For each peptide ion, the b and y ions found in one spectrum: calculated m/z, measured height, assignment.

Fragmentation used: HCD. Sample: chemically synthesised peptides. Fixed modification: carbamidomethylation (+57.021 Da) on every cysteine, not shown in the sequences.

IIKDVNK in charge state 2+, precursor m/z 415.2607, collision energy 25
147.113 56 y1
227.175 239 b2
358.719 29 y6 2+
603.346 999 y5
716.430 203 y6

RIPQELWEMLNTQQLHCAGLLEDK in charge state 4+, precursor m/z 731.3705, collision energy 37
147.113 253 y1
262.140 341 y2
270.192 232 b2
312.677 58 b5 2+
369.219 64 b6 2+
391.182 187 y3
462.259 159 b7 2+
495.304 179 b4
504.266 133 y4
526.780 64 b8 2+
592.300 70 b9 2+
624.346 999 b5
674.372 173 y6
737.430 845 b6
745.409 86 y7
756.877 137 y13 2+
813.899 156 y14 2+
870.441 92 y15 2+
884.446 77 b14 2+
905.440 208 y8
923.510 303 b7
935.961 109 y16 2+
1042.499 257 y9
1052.552 410 b8
1155.583 181 y10
1183.593 167 b9
1283.641 72 y11

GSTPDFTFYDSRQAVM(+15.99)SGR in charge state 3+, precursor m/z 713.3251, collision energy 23
145.061 11 b2
175.119 12 y1
246.108 11 b3
504.256 159 y9 2+
561.770 27 y10 2+
565.276 8 y5
636.313 12 y6
643.301 71 y11 2+
716.836 125 y12 2+
767.359 196 y13 2+
840.894 169 y14 2+
898.407 140 y15 2+
910.401 29 b16 2+
946.933 999 y16 2+
997.457 54 y17 2+

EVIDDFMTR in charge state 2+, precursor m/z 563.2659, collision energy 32
175.119 892 y1
229.118 275 b2
276.167 112 y2
407.207 122 y3
554.276 482 y4
669.302 464 y5
784.329 999 y6
897.413 732 y7

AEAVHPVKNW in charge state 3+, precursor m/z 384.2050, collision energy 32
201.087 650 b2
205.097 335 y1
272.124 108 b3
319.140 319 y2
322.182 193 y5 2+
371.193 28 b4
390.711 510 y6 2+
447.235 593 y3
475.764 108 y8 2+
508.251 30 b5
546.303 138 y4
643.356 999 y5
780.415 72 y6